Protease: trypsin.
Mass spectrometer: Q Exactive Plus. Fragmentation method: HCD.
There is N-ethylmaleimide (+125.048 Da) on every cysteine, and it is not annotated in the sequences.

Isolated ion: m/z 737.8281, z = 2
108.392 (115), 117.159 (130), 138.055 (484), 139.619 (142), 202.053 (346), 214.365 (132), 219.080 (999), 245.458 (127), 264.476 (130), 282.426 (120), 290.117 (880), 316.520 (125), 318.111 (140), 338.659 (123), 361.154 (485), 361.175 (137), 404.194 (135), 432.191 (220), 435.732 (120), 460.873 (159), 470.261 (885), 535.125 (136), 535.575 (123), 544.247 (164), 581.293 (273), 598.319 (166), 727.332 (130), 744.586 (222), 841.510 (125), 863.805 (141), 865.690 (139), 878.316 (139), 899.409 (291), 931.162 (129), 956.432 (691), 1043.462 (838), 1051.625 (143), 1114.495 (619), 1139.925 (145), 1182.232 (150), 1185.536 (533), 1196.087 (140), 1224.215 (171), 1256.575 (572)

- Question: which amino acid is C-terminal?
  Lysine, written K.

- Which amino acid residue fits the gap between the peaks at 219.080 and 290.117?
  That is a gap of 71.037, so it matches alanine (A) (residue mass 71.037).

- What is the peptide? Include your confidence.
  {"AM[Oxidation]AAASGGEDQPPEK": "99%"}

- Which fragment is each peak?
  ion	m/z
b2	219.080
y4	470.261
b3	290.117
y10	1043.462
y9	956.432
y11	1114.495
y13	1256.575
y12	1185.536
b4	361.154
y8	899.409
y5-NH3	581.293
b5	432.191
y5	598.319
a5	404.194

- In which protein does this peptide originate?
  Patronin (Patronin, A1ZAU8), residues 1078 to 1092 (shared; other genes: 1).

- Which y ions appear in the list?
  y4, y5, y8, y9, y10, y11, y12 and y13.

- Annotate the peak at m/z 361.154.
  The peak at m/z 361.154 is the ion b4, which here means the first 4 residues (AMAA), charge 1+.

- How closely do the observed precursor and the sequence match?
  The expected m/z is 737.8276, making the error +0.7 ppm.